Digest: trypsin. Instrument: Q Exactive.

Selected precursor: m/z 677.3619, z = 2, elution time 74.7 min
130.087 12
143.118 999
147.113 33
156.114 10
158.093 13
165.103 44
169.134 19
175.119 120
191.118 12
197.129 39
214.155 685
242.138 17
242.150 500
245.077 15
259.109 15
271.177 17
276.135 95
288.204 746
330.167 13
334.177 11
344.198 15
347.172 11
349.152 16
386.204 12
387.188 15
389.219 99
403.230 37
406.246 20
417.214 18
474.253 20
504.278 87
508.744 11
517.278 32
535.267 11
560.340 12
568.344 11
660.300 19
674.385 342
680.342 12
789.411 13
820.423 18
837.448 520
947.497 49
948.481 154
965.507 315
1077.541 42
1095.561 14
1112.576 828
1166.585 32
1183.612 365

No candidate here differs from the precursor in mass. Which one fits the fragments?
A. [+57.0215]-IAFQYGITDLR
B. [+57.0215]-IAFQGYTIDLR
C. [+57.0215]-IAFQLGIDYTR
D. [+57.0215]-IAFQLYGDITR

[+57.0215]-IAFQYGITDLR, labeled A. Tally of matched b and y ions: 13 for A, 10 for B, 9 for C and 9 for D.

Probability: 0.85
Fragment ions: 143.118: a1+; 158.093: y1-NH3+; 175.119: y1+; 214.155: a2+; 242.150: b2+; 271.177: y2-NH3+; 276.135: int FQ; 288.204: y2+; 330.167: int ITD; 334.177: int YGI; 347.172: int AFQ; 349.152: int QYG; 386.204: y3-NH3+; 387.188: int GITD; 389.219: b3+; 403.230: y3+; 474.253: y8-H2O++; 504.278: y4+; 517.278: b4+; 674.385: y6+; 680.342: b5+; 820.423: y7-NH3+; 837.448: y7+; 947.497: y8-H2O+; 948.481: y8-NH3+; 965.507: y8+; 1112.576: y9+; 1166.585: y10-NH3+; 1183.612: y10+